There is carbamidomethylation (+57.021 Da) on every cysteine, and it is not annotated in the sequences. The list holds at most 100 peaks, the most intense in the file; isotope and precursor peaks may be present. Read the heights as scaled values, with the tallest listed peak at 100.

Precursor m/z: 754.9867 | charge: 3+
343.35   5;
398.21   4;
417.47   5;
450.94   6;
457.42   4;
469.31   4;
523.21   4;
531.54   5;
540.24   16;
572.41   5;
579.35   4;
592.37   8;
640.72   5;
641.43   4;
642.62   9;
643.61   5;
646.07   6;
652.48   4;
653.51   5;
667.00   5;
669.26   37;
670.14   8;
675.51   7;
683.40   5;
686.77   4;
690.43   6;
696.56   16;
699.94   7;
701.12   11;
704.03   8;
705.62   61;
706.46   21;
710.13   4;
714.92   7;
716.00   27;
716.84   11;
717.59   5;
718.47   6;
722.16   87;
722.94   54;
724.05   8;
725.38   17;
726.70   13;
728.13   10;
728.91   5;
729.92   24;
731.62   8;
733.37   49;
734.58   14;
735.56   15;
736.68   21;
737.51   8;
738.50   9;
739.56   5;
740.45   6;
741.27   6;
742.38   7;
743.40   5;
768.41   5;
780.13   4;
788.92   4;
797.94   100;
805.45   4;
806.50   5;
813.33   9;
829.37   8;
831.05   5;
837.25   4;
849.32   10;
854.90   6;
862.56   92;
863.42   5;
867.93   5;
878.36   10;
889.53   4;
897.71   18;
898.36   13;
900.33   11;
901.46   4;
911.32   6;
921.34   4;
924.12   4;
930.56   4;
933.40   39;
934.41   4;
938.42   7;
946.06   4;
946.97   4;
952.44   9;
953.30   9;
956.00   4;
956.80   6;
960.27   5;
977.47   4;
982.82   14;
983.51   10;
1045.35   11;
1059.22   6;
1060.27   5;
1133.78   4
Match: GLQVAAEEDS[Phospho]PGEAQEDFYK
Assignment confidence: 99%
Modified residues: phosphorylation on S10 | Formula: C94H140N23O40P | Calculated monoisotopic mass: 2261.9366 Da | Share of listed intensity explained: 42% | Bond coverage: 9 of 19 | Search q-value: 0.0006 | Observed mass: 2261.938 Da
Peaks accounted for:
701.12: y5
829.37: y6
900.33: y7
733.37: y12²⁺
797.94: y13²⁺
862.56: y14²⁺
897.71: y15²⁺
933.40: y16²⁺
982.82: y17²⁺
398.21: b4
540.24: b6
669.26: b7
813.33: y14-H3PO4²⁺
523.21: b6-NH3
722.16: precursor-H3PO4³⁺
670.14: b7 iso1
901.46: y7 iso1

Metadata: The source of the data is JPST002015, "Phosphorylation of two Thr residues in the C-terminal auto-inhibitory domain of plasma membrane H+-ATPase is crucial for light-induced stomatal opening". The sample derives from Arabidopsis thaliana. Recorded for this sample: material: guard cell protoplasts; extract: phosphopeptides (HAMMOC enrichment). enzyme=trypsin. Data were collected on LTQ Orbitrap. The fragment scans are low resolution (about ±0.5 m/z).